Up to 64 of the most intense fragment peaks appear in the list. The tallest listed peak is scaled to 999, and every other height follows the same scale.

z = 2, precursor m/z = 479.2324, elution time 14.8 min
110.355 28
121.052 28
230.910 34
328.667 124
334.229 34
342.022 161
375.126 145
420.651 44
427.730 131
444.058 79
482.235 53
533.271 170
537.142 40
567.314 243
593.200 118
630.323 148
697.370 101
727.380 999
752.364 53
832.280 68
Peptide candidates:
- ETPPEWKA, probability 75%
Fragment assignments: y4 at 533.271, y5 at 630.323, y6 at 727.380

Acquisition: The sample material stems from Sus scrofa domesticus. Conditions of this sample: material: wound fluid from dressing; time: 24 hours post infection (day 1); extract: endogenous peptides (30 kDa filtrate). Enzymatic digestion was performed using trypsin. What were the spectra measured on? timsTOF HT.